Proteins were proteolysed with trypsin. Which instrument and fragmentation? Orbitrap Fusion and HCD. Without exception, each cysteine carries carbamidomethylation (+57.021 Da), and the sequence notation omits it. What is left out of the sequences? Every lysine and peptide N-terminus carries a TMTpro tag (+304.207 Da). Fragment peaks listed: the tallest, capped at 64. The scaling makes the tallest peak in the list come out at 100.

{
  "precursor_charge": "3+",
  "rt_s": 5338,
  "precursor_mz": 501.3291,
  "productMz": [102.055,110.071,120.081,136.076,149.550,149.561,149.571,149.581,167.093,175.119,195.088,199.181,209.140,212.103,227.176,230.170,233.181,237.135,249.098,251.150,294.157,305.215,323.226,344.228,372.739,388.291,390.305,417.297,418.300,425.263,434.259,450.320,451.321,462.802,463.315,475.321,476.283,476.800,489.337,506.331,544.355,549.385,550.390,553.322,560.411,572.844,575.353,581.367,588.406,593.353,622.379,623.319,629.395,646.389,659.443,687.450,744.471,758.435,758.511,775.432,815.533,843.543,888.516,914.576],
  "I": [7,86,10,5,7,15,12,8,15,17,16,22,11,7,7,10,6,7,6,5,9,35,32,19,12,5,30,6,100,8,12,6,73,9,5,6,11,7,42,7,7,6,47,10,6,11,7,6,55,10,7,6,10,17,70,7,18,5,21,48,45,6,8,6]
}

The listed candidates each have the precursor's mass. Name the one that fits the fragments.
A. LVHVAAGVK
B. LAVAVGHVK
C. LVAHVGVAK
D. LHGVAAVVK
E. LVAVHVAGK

Candidate B.

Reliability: 99%
Peaks accounted for: 110.071 is imm(H); 167.093 is GH-28 internal; 195.088 is GH internal; 209.140 is HV-28 internal; 237.135 is HV internal; 294.157 is VGH internal; 305.215 is whole tag; 344.228 is y3^2; 372.739 is y4^2; 390.305 is a1; 418.300 is b1; 451.321 is y1; 476.800 is b7^2; 489.337 is b2; 550.390 is y2; 560.411 is a3; 588.406 is b3; 659.443 is b4; 687.450 is y3; 744.471 is y4; 758.511 is b5; 815.533 is b6; 843.543 is y5; 914.576 is y6